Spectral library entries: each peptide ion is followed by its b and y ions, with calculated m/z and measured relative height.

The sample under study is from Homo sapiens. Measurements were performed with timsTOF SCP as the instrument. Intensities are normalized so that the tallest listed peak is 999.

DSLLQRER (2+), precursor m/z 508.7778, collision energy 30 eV
304.162 381 "y2"; 316.150 762 "b3"
460.263 579 "y3"; 588.321 999 "y4"
701.405 848 "y5"; 713.394 900 "b6"
814.489 677 "y6"; 842.437 657 "b7"

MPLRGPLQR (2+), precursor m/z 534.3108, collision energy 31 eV
342.185 388 "b3"; 498.286 999 "b4"
513.314 545 "y4"; 555.307 611 "b5"
570.336 974 "y5"; 652.360 545 "b6"
765.444 347 "b7"; 893.503 719 "b8"

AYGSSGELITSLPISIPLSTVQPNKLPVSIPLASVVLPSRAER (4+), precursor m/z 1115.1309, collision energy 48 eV
175.119 105 "y1"; 652.257 279 "b7"
765.341 895 "b8"; 878.425 999 "b9"
979.473 314 "b10"; 1179.589 604 "b12"
1591.437 105 "y30^2"

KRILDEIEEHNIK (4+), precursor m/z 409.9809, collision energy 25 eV
256.153 871 "y4^2"; 256.189 754 "b4^2"
260.197 456 "y2"; 285.203 310 "b2"
313.703 590 "b5^2"; 374.240 380 "y3"
378.224 882 "b6^2"; 385.196 391 "y6^2"
434.766 561 "b7^2"; 441.738 876 "y7^2"
499.287 485 "b8^2"; 506.259 345 "y8^2"
511.299 976 "y4"; 511.371 543 "b4"
563.772 689 "y9^2"; 620.314 579 "y10^2"
626.398 339 "b5"; 640.341 526 "y5"
689.360 660 "b11^2"; 754.907 140 "y12^2"
755.441 391 "b6"; 769.384 999 "y6"
882.468 438 "y7"

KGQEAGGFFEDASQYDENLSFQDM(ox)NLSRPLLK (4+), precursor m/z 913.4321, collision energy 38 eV
526.246 92 "b10^2"; 583.759 724 "b11^2"
619.278 980 "b12^2"; 626.435 403 "y5"
662.794 586 "b13^2"; 782.911 293 "y13^2"
826.551 348 "y7"; 896.475 999 "y15^2"
922.442 687 "b9"; 1018.510 82 "y17^2"
1100.041 953 "y18^2"; 1164.070 907 "y19^2"
1237.548 385 "b12"; 1324.580 339 "b13"

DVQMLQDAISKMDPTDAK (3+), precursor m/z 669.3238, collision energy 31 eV
218.150 502 "y2"; 343.161 444 "b3"
453.223 387 "y8^2"; 474.202 493 "b4"
496.740 436 "y9^2"; 531.277 246 "y5"
587.286 163 "b5"; 588.800 620 "y11^2"
646.304 330 "y6"; 646.314 475 "y12^2"
710.343 458 "y13^2"; 766.885 550 "y14^2"
832.405 999 "y15^2"; 896.434 405 "y16^2"
905.440 229 "y8"; 992.472 387 "y9"
1105.556 211 "y10"; 1532.762 260 "y14"

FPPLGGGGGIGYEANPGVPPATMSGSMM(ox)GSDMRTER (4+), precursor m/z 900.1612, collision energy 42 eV
455.265 208 "b4"; 512.287 983 "b5"
683.351 456 "b8"; 692.351 384 "y5"
740.373 456 "b9"; 853.457 392 "b10"
910.478 392 "b11"; 930.889 727 "y17^2"
979.415 999 "y18^2"; 1028.950 999 "y19^2"
1057.460 751 "y20^2"; 1105.987 623 "y21^2"
1163.008 735 "y22^2"; 1202.584 440 "b13"
1273.621 480 "b14"; 1387.664 368 "b15"
1486.654 72 "y29^2"

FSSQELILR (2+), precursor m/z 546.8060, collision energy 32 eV
235.108 654 "b2"; 288.203 430 "y2"
322.140 563 "b3"; 401.287 553 "y3"
450.198 181 "b4"; 514.371 563 "y4"
579.241 494 "b5"; 643.414 850 "y5"
771.472 558 "y6"; 858.504 999 "y7"
945.536 383 "y8"

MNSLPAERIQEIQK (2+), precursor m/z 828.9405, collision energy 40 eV
246.091 666 "b2"; 275.171 718 "y2"
333.123 884 "b3"; 388.255 489 "y3"
446.207 989 "b4"; 517.298 614 "y4"
899.440 999 "b8"; 1012.524 603 "b9"
1211.674 759 "y10"

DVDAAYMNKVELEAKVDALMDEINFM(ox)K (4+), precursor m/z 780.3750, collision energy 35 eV
330.130 883 "b3"; 401.167 651 "b4"
472.204 955 "b5"; 522.230 696 "y8^2"
555.260 803 "y4"; 618.782 999 "b11^2"
635.267 874 "b6"; 668.344 794 "y5"
766.308 785 "b7"; 797.386 820 "y6"
885.426 687 "y15^2"; 888.945 696 "b16^2"
912.413 847 "y7"; 981.977 830 "b18^2"
1008.445 232 "b9"; 1038.520 758 "b19^2"
1043.454 660 "y8"; 1226.075 624 "b22^2"
1227.575 482 "y10"; 1478.683 571 "b13"

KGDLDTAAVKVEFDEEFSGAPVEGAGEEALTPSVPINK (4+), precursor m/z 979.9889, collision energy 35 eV
261.156 475 "y2"; 471.293 355 "y4"
741.894 475 "y15^2"; 754.446 451 "y7"
855.493 433 "y8"; 968.578 229 "y9"
1055.502 999 "b20^2"

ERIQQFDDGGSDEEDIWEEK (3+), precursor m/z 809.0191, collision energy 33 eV
276.155 764 "y2"; 399.235 363 "b3"
459.227 999 "b7^2"; 527.294 514 "b4"
545.252 843 "b9^2"; 573.762 553 "b10^2"
591.277 463 "y4"; 617.278 541 "b11^2"
655.352 675 "b5"; 704.361 424 "y5"
739.313 536 "b13^2"; 754.805 553 "y13^2"
819.388 179 "y6"; 861.348 597 "b15^2"
885.852 447 "y15^2"; 917.448 117 "b7"
948.431 447 "y7"; 1032.474 312 "b8"
1089.496 240 "b9"; 1146.517 391 "b10"

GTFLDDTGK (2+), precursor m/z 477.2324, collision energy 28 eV
305.182 567 "y3"; 306.145 295 "b3"
420.209 336 "y4"; 535.236 999 "y5"
648.320 461 "y6"; 649.283 199 "b6"
795.388 386 "y7"

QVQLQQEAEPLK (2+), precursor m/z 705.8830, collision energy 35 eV
356.193 222 "b3"; 357.250 640 "y3"
469.277 837 "b4"; 486.292 794 "y4"
557.329 427 "y5"; 597.336 555 "b5"
686.372 999 "y6"; 725.394 999 "b6"
814.430 905 "y7"; 854.437 726 "b7"
925.474 538 "b8"; 942.489 572 "y8"
1054.516 734 "b9"; 1055.573 418 "y9"
1183.632 555 "y10"